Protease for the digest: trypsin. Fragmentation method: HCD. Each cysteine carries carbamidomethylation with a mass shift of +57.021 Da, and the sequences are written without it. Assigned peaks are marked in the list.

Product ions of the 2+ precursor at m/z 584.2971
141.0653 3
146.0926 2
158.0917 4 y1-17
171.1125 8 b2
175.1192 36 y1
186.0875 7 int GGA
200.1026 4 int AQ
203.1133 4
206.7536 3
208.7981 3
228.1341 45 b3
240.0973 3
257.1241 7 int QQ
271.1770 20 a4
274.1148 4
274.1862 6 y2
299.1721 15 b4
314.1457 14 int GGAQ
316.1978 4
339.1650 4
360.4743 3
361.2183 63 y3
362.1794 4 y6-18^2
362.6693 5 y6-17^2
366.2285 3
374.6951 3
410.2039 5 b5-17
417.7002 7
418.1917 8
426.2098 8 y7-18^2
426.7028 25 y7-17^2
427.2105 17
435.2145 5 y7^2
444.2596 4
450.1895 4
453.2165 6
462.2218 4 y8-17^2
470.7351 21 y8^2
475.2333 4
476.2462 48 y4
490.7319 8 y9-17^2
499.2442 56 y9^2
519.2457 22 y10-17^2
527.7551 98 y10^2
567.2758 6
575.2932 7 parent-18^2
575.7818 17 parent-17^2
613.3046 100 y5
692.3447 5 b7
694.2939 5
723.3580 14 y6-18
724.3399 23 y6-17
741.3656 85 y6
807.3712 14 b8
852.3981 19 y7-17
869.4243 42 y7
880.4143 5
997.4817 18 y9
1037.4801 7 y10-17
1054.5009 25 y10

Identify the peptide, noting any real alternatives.
LGGAQQHDSVR
Reliability: very high

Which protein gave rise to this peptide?
Outer membrane protein W (ompW, P0A915, Escherichia coli), residues 188 to 198.

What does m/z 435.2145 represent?
Peak at m/z 435.2145, assigned y7^2: the last 7 residues (QQHDSVR), charge 2+.

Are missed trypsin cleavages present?
No.

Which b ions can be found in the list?
b2, b3, b4, b7 and b8.